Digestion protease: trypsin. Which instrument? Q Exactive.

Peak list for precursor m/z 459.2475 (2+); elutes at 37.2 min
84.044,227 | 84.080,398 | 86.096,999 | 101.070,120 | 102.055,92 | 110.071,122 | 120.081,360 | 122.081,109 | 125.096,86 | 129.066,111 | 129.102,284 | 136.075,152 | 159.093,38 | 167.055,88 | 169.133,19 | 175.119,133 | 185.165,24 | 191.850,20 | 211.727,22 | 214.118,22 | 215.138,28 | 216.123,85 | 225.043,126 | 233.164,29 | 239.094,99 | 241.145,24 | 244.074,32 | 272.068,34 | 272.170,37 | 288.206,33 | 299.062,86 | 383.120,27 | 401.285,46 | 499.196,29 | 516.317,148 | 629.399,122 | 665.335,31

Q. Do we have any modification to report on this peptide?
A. Yes. Reportable: carbamidomethylation on C2.

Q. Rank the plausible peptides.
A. QC(+57.02)LDLLR [99%]

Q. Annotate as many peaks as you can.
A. L/I immonium = 86.096, Q-NH3 immonium = 84.044, y4 = 516.317, y1 = 175.119, y5 = 629.399, a1 = 101.070, y3 = 401.285, b2-NH3 = 272.068, y2 = 288.206, b4-H2O = 499.196

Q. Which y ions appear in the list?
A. y1, y2, y3, y4 and y5.

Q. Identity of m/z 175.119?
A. At m/z 175.119: y1, corresponding to the last residue (R), charge 1+.